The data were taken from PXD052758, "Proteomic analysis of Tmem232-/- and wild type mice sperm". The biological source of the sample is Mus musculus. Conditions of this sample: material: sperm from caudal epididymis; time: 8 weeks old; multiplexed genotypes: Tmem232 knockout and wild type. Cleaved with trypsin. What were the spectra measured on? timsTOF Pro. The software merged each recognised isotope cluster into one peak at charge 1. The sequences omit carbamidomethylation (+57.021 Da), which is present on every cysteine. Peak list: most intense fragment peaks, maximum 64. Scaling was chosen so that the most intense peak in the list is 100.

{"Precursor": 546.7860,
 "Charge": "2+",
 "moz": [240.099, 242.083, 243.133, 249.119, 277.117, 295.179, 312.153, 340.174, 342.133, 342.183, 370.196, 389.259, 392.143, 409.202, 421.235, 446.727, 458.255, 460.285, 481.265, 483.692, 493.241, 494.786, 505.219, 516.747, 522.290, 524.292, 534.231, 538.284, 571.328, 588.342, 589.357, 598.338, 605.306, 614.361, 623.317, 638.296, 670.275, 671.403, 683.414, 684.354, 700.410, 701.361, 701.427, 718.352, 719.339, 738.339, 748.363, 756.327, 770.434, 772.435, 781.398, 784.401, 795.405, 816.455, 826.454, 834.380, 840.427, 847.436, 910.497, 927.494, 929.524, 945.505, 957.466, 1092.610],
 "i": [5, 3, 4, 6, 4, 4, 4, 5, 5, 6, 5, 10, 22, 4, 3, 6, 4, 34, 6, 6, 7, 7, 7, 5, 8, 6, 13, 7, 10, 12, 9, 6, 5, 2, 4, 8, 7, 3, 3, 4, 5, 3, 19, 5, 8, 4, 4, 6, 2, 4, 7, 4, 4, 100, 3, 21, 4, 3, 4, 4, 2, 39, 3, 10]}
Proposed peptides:
  FEDLQATLR (prob. 0.99)
Modified residues: none
Theoretical neutral mass: 1091.5611 Da
Matched intensity: 44%
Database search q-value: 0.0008
Species: Mus musculus
Order taken from the database: A6-R9
Peak annotations: 249.119 = a2; 277.117 = b2; 392.143 = b3; 460.285 = y4; 588.342 = y5; 683.414 = y6-H2O; 701.427 = y6; 816.455 = y7; 927.494 = y8-H2O; 945.505 = y8